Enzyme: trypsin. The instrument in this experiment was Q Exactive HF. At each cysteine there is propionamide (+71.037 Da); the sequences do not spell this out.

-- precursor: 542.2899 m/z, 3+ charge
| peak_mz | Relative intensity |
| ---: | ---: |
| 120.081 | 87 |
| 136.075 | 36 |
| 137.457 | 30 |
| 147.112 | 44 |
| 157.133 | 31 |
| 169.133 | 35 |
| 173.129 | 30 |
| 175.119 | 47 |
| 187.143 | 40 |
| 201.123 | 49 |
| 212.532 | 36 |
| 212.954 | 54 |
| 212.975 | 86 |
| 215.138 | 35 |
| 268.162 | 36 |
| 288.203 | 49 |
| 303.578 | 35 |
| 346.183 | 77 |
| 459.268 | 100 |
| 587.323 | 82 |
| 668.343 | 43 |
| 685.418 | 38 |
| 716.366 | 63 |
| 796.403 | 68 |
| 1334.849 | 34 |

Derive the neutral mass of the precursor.
1623.848 Da, calculated as (m/z − 1.00728) × 3.

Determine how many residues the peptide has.
Number of residues: 14.

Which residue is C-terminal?
Arginine (R)

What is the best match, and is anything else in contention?
#1 NGVHFLQLEQINGR: 0.99

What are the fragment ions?
120.081 immonium F | 175.119 y1+ | 346.183 y3+ | 459.268 y4+ | 587.323 y5+ | 668.343 b6+ | 716.366 y6+ | 796.403 b7+